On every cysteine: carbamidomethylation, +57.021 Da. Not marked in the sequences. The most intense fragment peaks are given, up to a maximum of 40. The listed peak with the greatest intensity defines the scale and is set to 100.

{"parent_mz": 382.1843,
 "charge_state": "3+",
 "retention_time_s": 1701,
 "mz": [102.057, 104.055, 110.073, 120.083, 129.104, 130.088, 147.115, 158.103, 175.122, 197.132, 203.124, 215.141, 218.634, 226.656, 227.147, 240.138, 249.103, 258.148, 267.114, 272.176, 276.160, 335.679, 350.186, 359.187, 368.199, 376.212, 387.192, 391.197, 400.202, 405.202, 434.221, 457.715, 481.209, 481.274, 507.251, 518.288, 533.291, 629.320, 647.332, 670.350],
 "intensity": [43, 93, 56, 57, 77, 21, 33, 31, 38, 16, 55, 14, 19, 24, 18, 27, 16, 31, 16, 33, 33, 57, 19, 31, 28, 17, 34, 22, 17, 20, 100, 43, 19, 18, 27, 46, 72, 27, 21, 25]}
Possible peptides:
1. MVDEHVGW[Oxidation]R (0.75)
Measured neutral mass: 1143.531 Da
What each peak is: Imm-E = 102.057, Imm-M = 104.055, Imm-H = 110.073, y1 = 175.122, a2 = 203.124, int EH-H2O = 249.103, int EH = 267.114, y5^2 = 335.679, y2-H2O = 359.187, y6-H2O^2 = 391.197, y6^2 = 400.202, y3 = 434.221, y7^2 = 457.715, int VDEH = 481.209, y8^2 = 507.251, y4 = 533.291, y5 = 670.350

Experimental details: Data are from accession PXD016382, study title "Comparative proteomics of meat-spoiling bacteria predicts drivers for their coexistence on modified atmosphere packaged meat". The sample: material: bacterial cells; medium: meat simulation medium; time: exponential growth phase. Digestion protease: trypsin. For these measurements the instrument was Q Exactive HF-X and fragmentation was done by HCD.